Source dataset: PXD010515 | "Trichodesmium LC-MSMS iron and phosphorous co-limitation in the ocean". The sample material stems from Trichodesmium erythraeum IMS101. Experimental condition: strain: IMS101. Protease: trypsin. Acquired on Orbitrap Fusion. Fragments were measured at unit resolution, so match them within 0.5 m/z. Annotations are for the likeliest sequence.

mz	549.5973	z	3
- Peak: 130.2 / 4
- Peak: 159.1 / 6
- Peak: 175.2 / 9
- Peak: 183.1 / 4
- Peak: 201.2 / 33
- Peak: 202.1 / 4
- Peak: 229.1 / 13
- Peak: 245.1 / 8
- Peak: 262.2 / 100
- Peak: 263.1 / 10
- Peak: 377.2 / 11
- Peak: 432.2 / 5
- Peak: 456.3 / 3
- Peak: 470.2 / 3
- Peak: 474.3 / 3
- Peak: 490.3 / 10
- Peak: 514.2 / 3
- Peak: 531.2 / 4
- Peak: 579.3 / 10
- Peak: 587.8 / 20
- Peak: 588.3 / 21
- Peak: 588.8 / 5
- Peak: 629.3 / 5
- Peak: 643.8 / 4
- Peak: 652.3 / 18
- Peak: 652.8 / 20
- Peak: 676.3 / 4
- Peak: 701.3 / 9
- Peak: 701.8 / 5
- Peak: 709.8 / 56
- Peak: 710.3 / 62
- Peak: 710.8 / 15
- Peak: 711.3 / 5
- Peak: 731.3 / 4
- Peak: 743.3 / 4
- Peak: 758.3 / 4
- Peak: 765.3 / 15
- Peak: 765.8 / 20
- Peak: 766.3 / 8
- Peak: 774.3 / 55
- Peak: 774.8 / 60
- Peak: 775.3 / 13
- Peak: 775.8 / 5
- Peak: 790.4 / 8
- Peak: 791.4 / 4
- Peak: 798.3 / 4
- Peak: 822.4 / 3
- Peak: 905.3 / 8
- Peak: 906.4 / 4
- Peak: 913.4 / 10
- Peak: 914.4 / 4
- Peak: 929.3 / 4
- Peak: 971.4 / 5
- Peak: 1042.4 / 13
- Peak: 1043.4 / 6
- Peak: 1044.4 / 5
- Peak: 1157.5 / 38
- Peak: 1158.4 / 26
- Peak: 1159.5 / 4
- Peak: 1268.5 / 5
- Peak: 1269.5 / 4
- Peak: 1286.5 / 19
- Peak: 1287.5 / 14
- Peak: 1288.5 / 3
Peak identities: 175.2 y1 +R, 262.2 y2 +S, 377.2 y3 +D, 490.3 y4 +I, 676.3 y5 +W, 790.4 y6 +N, 905.3 y7 +D, 531.2 y8++ +R, 588.3 y9++ +L, 652.8 y10++ +E, 710.3 y11++ +D, 774.8 y12++ +E, 229.1 b2 +VE, 971.4 b8, 1157.5 b9 +W, 245.1 y2-NH3, 765.3 y12-H2O++, 201.2 a2, 701.3 y11-NH3++ or y11-H2O++, 159.1 imm W, 791.4 y6 isotope, 906.4 y7 isotope, 1158.4 b9 isotope
Peptide call: VEDELRDNWIDSR
Certainty: 0.99
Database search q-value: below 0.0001
Protein match: Gas vesicle protein GvpN (Tery_2329, Q112M3)
Location: 97-109
Organism: Trichodesmium erythraeum
Observed mass: 1645.770 Da